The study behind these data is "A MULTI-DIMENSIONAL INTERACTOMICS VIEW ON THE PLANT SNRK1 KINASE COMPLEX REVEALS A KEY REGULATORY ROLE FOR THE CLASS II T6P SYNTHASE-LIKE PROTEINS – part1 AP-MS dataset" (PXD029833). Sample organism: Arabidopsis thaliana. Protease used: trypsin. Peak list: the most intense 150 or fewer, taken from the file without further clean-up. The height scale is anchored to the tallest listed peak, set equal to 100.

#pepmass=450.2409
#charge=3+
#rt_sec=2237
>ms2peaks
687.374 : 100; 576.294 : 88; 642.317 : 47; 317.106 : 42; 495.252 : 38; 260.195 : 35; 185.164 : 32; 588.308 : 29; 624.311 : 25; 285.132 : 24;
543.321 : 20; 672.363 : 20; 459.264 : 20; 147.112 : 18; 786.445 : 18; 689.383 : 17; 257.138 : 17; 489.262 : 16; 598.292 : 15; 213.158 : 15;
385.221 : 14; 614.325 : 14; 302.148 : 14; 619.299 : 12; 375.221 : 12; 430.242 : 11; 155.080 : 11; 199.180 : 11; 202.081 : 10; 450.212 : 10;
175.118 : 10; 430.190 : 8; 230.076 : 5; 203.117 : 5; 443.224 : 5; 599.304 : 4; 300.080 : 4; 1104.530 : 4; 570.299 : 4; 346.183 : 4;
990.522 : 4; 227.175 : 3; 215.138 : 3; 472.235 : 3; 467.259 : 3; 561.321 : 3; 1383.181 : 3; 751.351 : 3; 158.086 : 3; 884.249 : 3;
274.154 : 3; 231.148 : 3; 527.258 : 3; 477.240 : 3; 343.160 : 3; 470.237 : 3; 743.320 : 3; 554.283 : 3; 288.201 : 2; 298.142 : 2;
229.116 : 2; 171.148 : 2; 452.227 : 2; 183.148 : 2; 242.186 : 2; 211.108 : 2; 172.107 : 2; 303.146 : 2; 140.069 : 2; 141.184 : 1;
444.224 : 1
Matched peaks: y1 (147.112) | y2 (260.195) | y3 (375.221) | y4 (489.262) | y5 (576.294) | y6 (689.383) | y9 (990.522) | b5++ (257.138) | y2-H2O (242.186) | y4-NH3 (472.235) | b5-H2O (495.252) | b6-H2O (642.317) | internal PGF (302.148) | internal SND (317.106) | internal NDL (343.160) | internal LSND (430.190) | internal KPGF (430.242)
Hits: {"ETKPGFLSNDLK": "confident, 99%"}
Mods: none; Monoisotopic mass: 1347.7034 Da; Precursor mass error: -1.9 ppm; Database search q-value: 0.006; Measured neutral mass: 1347.701 Da; Order taken from the database: E1-K3, P4-G5